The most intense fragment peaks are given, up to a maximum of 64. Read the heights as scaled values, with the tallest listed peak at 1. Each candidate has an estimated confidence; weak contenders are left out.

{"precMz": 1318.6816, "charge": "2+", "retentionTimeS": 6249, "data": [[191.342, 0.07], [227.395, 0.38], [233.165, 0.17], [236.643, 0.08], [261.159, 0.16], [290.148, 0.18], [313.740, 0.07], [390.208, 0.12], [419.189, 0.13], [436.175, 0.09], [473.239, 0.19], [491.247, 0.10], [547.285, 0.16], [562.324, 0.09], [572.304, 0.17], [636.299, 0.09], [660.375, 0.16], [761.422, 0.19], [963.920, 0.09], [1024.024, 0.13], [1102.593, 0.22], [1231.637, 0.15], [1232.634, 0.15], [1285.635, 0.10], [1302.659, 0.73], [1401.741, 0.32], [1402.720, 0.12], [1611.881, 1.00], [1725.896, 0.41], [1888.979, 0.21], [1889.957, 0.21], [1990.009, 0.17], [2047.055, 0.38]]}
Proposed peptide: FIETVGTYNPLVAENQVTLKEDR
Confidence: confident
Elemental formula: C117H186N30O39; Theoretical neutral mass: 2635.3493 Da; Precursor error: -0.3 ppm; Intensity explained: 81%; Bonds covered: 17 of 22; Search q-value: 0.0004; Precursor neutral mass: 2635.349 Da
Fragment annotation:
- 233.165: a2
- 261.159: b2
- 290.148: y2
- 390.208: b3
- 419.189: y3
- 473.239: b4-H2O
- 491.247: b4
- 547.285: y4
- 572.304: b5-H2O
- 660.375: y5
- 761.422: y6
- 1024.024: y18 2+
- 1102.593: y9
- 1231.637: y10
- 1232.634: y10 isotope
- 1285.635: y11-NH3
- 1302.659: y11
- 1401.741: y12
- 1611.881: y14
- 1725.896: y15
- 1888.979: y16
- 1990.009: y17
- 2047.055: y18

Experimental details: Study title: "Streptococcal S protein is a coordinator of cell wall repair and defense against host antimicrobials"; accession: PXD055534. Origin (species): Streptococcus pneumoniae D39. Sample details: strain: D39; material: cell lysate; medium: C+Y medium; time: exponential phase (OD600 0.2); extract: GFP-Trap pull-down. The proteins had been digested by trypsin. MS used: Orbitrap Exploris 480.